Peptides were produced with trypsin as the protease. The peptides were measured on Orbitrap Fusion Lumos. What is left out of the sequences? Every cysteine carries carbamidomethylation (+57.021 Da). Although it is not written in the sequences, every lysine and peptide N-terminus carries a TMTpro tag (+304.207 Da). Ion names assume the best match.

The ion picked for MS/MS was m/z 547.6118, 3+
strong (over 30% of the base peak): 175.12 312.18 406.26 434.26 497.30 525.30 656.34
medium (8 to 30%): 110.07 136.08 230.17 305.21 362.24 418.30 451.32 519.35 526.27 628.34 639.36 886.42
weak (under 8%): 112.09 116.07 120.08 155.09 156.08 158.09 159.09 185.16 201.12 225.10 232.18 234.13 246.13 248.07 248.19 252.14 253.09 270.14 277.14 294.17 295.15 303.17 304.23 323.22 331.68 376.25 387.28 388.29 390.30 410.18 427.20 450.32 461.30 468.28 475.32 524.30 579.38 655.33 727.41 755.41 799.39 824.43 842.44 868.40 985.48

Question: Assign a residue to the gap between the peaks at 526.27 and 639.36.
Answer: The step is 113.09; leucine or isoleucine (L/I) has residue mass 113.08 and matches it.

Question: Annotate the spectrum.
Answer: 175.12 y1 +R | 312.18 y2 +H | 427.20 y3 +D | 526.27 y4 +V | 639.36 y5 +L | 799.39 y6 +C | 886.42 y7 +S | 985.48 y8 +V | 362.24 b1 +G | 525.30 b2 +Y | 656.34 b3 +M | 755.41 b4 +V | 842.44 b5 +S | 158.09 y1-NH3 | 294.17 y2-H2O | 295.15 y2-NH3 | 410.18 y3-NH3 | 868.40 y7-H2O | 824.43 b5-H2O | 497.30 a2 | 628.34 a3 | 727.41 a4 | 225.10 internal-DH-CO | 248.07 internal-SC | 253.09 internal-DH | 110.07 immonium H | 112.09 immonium R-NH3 | 136.08 immonium Y | 305.21 whole tag

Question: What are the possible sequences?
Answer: GYMVSCLVDHR [very strong]

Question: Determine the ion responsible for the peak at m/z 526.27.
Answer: m/z 526.27 is due to y4, that is, the last 4 residues (VDHR), charge 1+.

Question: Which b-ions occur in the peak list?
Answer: b1, b2, b3, b4 and b5.

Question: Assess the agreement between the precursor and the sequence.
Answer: Theoretical m/z = 547.6118, thus error = 0.0 ppm.

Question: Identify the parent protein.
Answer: Golgi apparatus protein 1 (Glg1, Q61543), residues 194 to 204.